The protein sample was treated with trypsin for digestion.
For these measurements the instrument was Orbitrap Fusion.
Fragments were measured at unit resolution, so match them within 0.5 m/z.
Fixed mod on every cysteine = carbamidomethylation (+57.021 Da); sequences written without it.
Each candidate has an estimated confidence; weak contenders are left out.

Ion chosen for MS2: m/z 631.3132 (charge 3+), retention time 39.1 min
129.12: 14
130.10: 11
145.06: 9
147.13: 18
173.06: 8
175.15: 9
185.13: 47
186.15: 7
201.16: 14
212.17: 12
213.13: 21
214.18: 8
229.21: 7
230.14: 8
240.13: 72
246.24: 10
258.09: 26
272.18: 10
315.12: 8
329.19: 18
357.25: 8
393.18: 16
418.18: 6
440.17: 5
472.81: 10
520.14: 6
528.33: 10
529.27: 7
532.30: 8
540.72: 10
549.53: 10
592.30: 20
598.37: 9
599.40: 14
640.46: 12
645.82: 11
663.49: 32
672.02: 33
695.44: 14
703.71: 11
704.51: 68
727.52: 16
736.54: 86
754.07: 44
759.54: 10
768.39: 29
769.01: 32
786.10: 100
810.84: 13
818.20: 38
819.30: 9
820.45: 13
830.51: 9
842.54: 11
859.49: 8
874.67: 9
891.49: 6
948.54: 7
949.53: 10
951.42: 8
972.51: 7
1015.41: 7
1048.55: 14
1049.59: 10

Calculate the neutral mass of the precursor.
It comes to 1890.918 Da, via (m/z − 1.00728) × 3.

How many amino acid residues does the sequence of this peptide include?
Its length is 17 residues.

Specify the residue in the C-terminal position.
That is lysine (K).

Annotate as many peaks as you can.
147.13 -> y(1) +K, 246.24 -> y(2) +V, 393.18 -> y(3) +M[Oxidation], 592.30 -> y(5) +AQ, 663.49 -> y(6) +A, 891.49 -> y(8) +DL, 703.71 -> y(12)^2, 768.39 -> y(13)^2 +E, 818.20 -> y(14)^2 +V, 874.67 -> y(15)^2 +L, 145.06 -> b(2) +GS, 258.09 -> b(3) +L, 357.25 -> b(4) +V, 129.12 -> y(1)-18, 229.21 -> y(2)-17, 240.13 -> b(3)-18, 230.14 -> a(3), 329.19 -> a(4)

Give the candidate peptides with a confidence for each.
* GSLVEM[Oxidation]RPDDLAAQM[Oxidation]VK (confidence 0.99)

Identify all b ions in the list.
b2, b3 and b4.

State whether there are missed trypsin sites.
Count: 0.